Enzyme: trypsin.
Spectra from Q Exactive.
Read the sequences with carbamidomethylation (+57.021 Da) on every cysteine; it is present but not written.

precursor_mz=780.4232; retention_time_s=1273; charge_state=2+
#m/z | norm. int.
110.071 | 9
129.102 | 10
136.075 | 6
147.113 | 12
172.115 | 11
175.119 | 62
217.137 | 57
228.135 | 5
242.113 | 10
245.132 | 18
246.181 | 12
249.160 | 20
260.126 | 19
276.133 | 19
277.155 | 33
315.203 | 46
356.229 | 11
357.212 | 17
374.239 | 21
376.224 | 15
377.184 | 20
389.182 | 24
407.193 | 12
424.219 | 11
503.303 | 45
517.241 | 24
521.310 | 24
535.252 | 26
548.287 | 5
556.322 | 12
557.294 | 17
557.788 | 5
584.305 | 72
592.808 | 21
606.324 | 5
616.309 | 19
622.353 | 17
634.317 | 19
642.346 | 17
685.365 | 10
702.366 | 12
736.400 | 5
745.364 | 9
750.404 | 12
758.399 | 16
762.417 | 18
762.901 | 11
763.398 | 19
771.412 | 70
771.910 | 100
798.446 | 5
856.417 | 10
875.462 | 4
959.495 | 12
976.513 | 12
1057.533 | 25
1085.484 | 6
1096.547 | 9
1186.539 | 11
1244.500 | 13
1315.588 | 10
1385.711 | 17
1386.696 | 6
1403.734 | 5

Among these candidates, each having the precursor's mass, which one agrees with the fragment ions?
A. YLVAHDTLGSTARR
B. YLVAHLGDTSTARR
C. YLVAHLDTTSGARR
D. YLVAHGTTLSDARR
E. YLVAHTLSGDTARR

Option E, YLVAHTLSGDTARR. Matched b and y ions by option: 10 for A, 10 for B, 8 for C, 8 for D and 13 for E.

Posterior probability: 0.90
Interpreted peaks:
- immonium H, 110.071
- immonium Y, 136.075
- y(1), 175.119
- a(2), 249.160
- b(2), 277.155
- b(3), 376.224
- y(4), 503.303
- y(10)-H2O++, 548.287
- y(10)++, 557.294
- y(11)-NH3++, 584.305
- y(11)++, 592.808
- y(12)++, 642.346
- b(6), 685.365
- y(7)-NH3, 745.364
- p-H2O++, 771.412
- p-NH3++, 771.910
- b(7), 798.446
- y(8), 875.462
- y(9)-NH3, 959.495
- y(9), 976.513
- b(10), 1057.533
- y(10)-NH3, 1096.547
- b(13), 1385.711